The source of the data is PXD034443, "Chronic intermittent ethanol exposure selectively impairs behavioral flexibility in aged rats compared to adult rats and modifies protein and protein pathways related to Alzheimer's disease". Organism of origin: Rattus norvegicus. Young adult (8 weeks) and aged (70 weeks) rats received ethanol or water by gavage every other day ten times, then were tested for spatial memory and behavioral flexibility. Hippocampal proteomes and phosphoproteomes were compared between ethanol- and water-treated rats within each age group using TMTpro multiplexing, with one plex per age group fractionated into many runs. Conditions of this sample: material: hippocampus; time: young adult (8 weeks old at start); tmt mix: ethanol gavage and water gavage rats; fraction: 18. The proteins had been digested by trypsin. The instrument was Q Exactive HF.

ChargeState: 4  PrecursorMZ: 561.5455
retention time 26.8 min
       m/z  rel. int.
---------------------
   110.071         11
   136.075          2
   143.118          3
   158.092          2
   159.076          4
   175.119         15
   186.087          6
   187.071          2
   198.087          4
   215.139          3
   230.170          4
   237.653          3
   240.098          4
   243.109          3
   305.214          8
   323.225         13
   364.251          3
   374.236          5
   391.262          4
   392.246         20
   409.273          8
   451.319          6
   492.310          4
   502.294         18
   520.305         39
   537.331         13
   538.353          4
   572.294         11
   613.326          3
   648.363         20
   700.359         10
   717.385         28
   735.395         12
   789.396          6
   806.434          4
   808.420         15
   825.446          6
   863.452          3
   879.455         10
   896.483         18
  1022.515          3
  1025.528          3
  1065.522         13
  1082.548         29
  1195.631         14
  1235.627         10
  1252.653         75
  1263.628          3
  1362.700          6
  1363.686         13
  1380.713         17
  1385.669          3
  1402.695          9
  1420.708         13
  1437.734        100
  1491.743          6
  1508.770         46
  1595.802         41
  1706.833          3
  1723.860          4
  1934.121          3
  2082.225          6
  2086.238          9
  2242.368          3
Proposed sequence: [+304.2071]-SQQSAGQGLGEAPRPHYR
Confidence: confident
PTMs: a TMTpro tag on the N-terminus; Calculated monoisotopic mass: 2242.1528 Da; Error: +0.1 ppm; Matched intensity: 83%; Bond coverage: 14 of 17; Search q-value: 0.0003; Protein's organism: Rattus norvegicus; Measured neutral mass: 2242.153 Da; Order taken from the database: P13-R14, P15-Y17
Peak annotations: y_1 175.119, y_4 572.294, y_6 825.446, y_7 896.483, y_8 1025.528, y_9 1082.548, y_10 1195.631, y_11 1252.653, y_12 1380.713, y_13 1437.734, y_14 1508.770, y_15 1595.802, y_16 1723.860, b_1 392.246, b_2 520.305, b_3 648.363, b_4 735.395, b_5 806.434, b_6 863.452, y_1-NH3 158.092, y_6-NH3 808.420, y_7-NH3 879.455, y_9-NH3 1065.522, y_11-NH3 1235.627, y_12-H2O 1362.700, y_12-NH3 1363.686, y_13-NH3 1420.708, y_14-NH3 1491.743, y_16-NH3 1706.833, b_2-H2O 502.294, b_4-H2O 717.385, a_1 364.251, a_2 492.310, int SA 159.076, int GQ 186.087, int GE 187.071, int GQG 243.109, immonium H 110.071, immonium Y 136.075, whole tag 305.214